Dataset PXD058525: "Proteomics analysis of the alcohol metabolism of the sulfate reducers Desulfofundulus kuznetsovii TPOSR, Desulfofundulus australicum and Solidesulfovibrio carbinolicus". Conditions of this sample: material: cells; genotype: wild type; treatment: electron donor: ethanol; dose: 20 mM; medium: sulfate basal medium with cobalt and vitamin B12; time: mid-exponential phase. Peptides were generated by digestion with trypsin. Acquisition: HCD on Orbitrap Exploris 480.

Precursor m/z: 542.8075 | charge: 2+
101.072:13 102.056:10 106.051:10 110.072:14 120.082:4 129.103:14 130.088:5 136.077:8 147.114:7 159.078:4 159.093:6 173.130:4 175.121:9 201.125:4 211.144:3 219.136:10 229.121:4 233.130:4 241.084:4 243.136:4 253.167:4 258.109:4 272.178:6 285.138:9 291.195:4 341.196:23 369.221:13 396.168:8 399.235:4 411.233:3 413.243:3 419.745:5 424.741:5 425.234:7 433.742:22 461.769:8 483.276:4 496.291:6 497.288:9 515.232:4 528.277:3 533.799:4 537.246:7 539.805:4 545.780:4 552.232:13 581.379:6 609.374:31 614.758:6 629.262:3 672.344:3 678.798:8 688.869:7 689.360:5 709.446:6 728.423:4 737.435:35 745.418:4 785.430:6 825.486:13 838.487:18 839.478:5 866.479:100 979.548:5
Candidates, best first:
1. LREPLQELS, probability 0.99
PTMs: none | Elemental formula: C47H81N13O16 | Matched intensity: 53% | Bonds covered: 6 of 8 | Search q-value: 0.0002 | Source protein: CDP-diacylglycerol--serine O-phosphatidyltransferase (pssA, A0A4V0YR13) | Protein positions: 248-256 | Measured neutral mass: 1083.600 Da | Residues the ladder does not order: L1-E3
Explained peaks: immonium Q = 101.072 | immonium E = 102.056 | y1 = 106.051 | y2-H2O = 201.125 | int PL = 211.144 | y2 = 219.136 | int EL = 243.136 | b2-NH3 = 253.167 | int QE = 258.109 | b6++ = 369.221 | b3 = 399.235 | b7-H2O++ = 424.741 | b7-NH3++ = 425.234 | b7++ = 433.742 | b4 = 496.291 | parent-H2O++ = 533.799 | a5 = 581.379 | b5 = 609.374 | b6 = 737.435 | a7 = 838.487 | b7 = 866.479